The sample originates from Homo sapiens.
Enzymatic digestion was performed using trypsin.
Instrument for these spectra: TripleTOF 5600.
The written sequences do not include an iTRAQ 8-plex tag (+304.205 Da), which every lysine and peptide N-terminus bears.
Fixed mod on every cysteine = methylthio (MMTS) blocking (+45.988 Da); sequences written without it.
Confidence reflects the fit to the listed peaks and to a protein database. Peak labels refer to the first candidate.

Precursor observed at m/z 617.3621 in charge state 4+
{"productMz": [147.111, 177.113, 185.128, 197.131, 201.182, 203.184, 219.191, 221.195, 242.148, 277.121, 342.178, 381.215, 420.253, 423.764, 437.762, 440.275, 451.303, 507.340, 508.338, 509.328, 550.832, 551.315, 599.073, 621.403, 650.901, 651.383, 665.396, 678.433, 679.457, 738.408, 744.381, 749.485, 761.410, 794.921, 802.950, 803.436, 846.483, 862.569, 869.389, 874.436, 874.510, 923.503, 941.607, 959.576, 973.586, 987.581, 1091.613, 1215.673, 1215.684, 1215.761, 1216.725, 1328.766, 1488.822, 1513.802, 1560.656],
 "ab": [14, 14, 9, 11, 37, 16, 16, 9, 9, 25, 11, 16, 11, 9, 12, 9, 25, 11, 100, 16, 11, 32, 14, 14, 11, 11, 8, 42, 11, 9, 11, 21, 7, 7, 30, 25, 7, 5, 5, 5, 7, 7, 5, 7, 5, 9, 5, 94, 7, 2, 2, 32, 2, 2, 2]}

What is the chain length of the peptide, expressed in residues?
Residue count: 17.

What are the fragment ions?
| m/z | ion |
|---|---|
| 508.338 | y2 +GK |
| 678.433 | y4 +GL |
| 749.485 | y5 +A |
| 862.569 | y6 +L |
| 761.410 | b4 |
| 381.215 | b4++ |
| 874.510 | b5 +L |
| 437.762 | b5++ |
| 987.581 | b6 +I |
| 551.315 | b7++ +N |
| 1215.673 | b8 +N |
| 1328.766 | b9 +I |
| 738.408 | b10++ +F |
| 802.950 | b11++ +E |
| 923.503 | b14++ +LAG |
| 973.586 | y7-H2O |
| 744.381 | b4-NH3 |
| 185.128 | int(LA) |
| 242.148 | int(LAG) |
| 342.178 | int(INN) |

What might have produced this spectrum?
1) DRANLINNIFELAGLGK (99%)

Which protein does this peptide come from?
Leucyl-cystinyl aminopeptidase (LNPEP, Q9UIQ6), residues 727 to 743.

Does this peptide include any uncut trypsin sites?
Number missed: 1, directly after R2.

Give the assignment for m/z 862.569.
The ion y6 accounts for m/z 862.569: the last 6 residues (LAGLGK), charge 1+.

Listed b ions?
b4, b5, b6, b7, b8, b9, b10, b11 and b14.